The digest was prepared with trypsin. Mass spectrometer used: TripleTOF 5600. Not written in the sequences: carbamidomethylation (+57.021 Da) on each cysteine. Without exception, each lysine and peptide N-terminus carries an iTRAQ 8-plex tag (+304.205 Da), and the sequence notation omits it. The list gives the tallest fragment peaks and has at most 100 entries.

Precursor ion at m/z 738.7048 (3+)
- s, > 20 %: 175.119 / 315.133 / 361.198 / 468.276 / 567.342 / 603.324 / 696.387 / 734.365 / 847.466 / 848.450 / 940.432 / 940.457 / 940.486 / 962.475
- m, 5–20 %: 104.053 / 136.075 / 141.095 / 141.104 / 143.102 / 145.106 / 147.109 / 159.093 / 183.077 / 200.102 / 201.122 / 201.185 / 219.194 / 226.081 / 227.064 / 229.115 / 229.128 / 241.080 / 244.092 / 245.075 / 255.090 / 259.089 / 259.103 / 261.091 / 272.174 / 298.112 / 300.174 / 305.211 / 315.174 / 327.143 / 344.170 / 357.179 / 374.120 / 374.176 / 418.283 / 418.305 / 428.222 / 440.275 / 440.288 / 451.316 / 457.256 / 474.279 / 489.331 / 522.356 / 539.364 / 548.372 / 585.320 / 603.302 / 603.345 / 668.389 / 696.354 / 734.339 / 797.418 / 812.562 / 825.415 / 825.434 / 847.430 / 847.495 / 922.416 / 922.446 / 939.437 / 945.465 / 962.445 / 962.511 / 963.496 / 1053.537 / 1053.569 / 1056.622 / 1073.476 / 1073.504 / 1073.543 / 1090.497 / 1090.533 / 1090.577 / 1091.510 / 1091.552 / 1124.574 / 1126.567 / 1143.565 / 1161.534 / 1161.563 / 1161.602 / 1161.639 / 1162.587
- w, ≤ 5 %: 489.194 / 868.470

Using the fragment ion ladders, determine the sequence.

Precursor (3+) at m/z 738.7048: neutral mass 2213.093 Da.

y series, C-terminal end first, starting from the mass of water plus a proton (19.018):
y1 175.119: +156.101 = R
y2 361.198: +186.079 = W
y3 474.279: +113.081 = L/I
y4 603.324: +129.045 = E
y5 734.365: +131.041 = M
y7 962.475: +228.110 = a gap that could be D + L/I, or E + V, or M + P
y8 1090.533: +128.058 = Q
y9 1161.563: +71.030 = A
Final y -> MH+: 1052.54 = an unassigned stretch

Reading from the N-terminal end, the b series starts at a proton (1.007):
b1 468.276: +467.269 = Y with the terminal +304.21
b2 567.342: +99.066 = V
b3 696.387: +129.045 = E
b4 825.434: +129.047 = E
b5 940.457: +115.023 = D
b6 1053.537: +113.080 = L/I
b7 1124.574: +71.037 = A

These steps get as far as YVEEDLAQ<228.110>MELWR, leaving the gaps open. I and L are not distinguished.

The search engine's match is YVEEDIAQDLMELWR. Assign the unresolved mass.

The gap of 228.110 is DL, calculated 228.111.
The whole peptide comes to 2213.098 Da, against 2213.093 measured.

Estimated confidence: high
Identified fragments:
- imm. M, 104.053
- imm. Y, 136.075
- imm. W, 159.093
- y1, 175.119
- int. AQ, 200.102
- int. ED-H2O, 227.064
- y3-NH3++, 229.128
- int. QD, 244.092
- int. ED, 245.075
- int. ME, 261.091
- tag ion, 305.211
- y2-NH3, 344.170
- y2, 361.198
- int. EED, 374.120
- int. LME, 374.176
- a1, 440.275
- y3-NH3, 457.256
- b1, 468.276
- y3, 474.279
- b2, 567.342
- y4-H2O, 585.320
- y4, 603.324
- a3, 668.389
- b3, 696.387
- y5, 734.365
- b4, 825.434
- b5-H2O, 922.446
- b5, 940.457
- y7, 962.475
- b6, 1053.537
- y8-NH3, 1073.504
- y8, 1090.533
- b7, 1124.574
- y9-H2O, 1143.565
- y9, 1161.563